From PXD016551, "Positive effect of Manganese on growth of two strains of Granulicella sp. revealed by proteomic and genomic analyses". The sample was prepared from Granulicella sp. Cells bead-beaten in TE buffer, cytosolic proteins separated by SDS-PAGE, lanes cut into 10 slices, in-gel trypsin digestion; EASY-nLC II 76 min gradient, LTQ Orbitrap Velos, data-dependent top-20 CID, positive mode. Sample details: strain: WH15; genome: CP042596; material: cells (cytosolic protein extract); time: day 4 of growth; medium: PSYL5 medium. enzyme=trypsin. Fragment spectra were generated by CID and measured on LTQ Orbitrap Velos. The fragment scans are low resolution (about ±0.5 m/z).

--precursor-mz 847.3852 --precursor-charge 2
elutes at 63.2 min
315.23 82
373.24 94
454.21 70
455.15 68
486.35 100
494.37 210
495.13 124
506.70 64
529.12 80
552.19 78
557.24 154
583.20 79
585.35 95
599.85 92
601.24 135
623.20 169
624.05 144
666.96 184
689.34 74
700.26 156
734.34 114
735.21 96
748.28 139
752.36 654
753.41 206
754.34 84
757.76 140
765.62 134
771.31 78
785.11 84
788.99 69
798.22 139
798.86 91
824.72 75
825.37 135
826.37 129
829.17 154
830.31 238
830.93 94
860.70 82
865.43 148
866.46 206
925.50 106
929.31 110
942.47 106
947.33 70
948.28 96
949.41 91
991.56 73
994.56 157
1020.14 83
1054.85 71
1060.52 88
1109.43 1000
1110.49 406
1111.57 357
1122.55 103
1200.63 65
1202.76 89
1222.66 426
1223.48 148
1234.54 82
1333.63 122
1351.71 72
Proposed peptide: VN[+0.9840]EQIDEIEEMTSR
Est. probability: 0.70
Alternatives: VNEQ[+0.9840]IDEIEEMTSR (confidence 0.30)
Same sequence; the site is what is uncertain.
Fragment assignments under the best match:
315.23 82 [?]
373.24 94 [?]
454.21 70 [b4-18]
455.15 68 [?]
486.35 100 [?]
494.37 210 [y4]
495.13 124 [?]
506.70 64 [?]
529.12 80 [?]
552.19 78 [?]
557.24 154 [a5]
583.20 79 [?]
585.35 95 [b5]
599.85 92 [?]
601.24 135 [?]
623.20 169 [y5]
624.05 144 [?]
666.96 184 [?]
689.34 74 [?]
700.26 156 [b6]
734.34 114 [y6-18]
735.21 96 [?]
748.28 139 [?]
752.36 654 [y6]
753.41 206 [y6 13C]
754.34 84 [?]
757.76 140 [?]
765.62 134 [?]
771.31 78 [?]
785.11 84 [?]
788.99 69 [y13-18^2]
798.22 139 [?]
798.86 91 [?]
824.72 75 [?]
825.37 135 [?]
826.37 129 [?]
829.17 154 [?]
830.31 238 [?]
830.93 94 [?]
860.70 82 [?]
865.43 148 [y7]
866.46 206 [?]
925.50 106 [b8-17]
929.31 110 [?]
942.47 106 [b8]
947.33 70 [?]
948.28 96 [?]
949.41 91 [?]
991.56 73 [?]
994.56 157 [y8]
1020.14 83 [?]
1054.85 71 [?]
1060.52 88 [?]
1109.43 1000 [y9]
1110.49 406 [y9 13C]
1111.57 357 [?]
1122.55 103 [?]
1200.63 65 [b10]
1202.76 89 [?]
1222.66 426 [y10]
1223.48 148 [y10 13C]
1234.54 82 [?]
1333.63 122 [y11-17]
1351.71 72 [?]